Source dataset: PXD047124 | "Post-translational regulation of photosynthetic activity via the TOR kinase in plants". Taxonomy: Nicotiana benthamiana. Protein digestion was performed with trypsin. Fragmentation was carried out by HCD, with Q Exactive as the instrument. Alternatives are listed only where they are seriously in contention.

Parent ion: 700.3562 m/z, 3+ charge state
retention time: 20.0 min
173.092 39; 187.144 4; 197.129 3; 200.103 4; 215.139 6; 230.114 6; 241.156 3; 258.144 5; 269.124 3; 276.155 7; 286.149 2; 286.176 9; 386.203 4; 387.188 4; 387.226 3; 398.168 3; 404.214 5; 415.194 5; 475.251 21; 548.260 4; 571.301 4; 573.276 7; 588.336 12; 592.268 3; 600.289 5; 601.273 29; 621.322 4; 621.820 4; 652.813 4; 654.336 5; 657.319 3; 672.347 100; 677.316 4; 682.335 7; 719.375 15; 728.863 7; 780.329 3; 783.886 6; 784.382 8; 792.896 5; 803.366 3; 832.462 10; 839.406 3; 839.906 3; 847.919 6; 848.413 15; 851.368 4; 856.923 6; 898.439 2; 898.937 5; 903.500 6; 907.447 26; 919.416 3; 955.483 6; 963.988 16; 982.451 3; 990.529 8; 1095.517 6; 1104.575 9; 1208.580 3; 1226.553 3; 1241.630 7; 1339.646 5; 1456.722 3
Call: TALTQQSQHNSALMIAQEK
Confidence: 0.99
Lower-ranked matches: nothing close
Theoretical neutral mass: 2098.0477 Da
Mass error: -0.4 ppm
Precursor neutral mass: 2098.047 Da
Peak identities:
173.092  b(2)
187.144  int(LT-CO)
197.129  int(LT-H2O)
200.103  int(AQ)
215.139  int(LT)
230.114  int(TQ)
258.144  y(2)-H2O
276.155  y(2)
286.176  b(3)
386.203  y(3)-H2O
387.188  y(3)-NH3
387.226  b(4)
404.214  y(3)
475.251  y(4)
588.336  y(5)
621.322  y(11)(2+)
621.820  y(11)(2+) isotope
682.335  b(13)-NH3(2+)
719.375  y(6)
728.863  y(13)(2+)
783.886  y(14)-H2O(2+)
784.382  y(14)-NH3(2+)
792.896  y(14)(2+)
832.462  y(7)
847.919  y(15)-H2O(2+)
856.923  y(15)(2+)
898.439  y(16)-H2O(2+)
898.937  y(16)-NH3(2+)
903.500  y(8)
907.447  y(16)(2+)
955.483  y(17)-NH3(2+)
963.988  y(17)(2+)
990.529  y(9)
1104.575  y(10)
1241.630  y(11)
1456.722  y(13)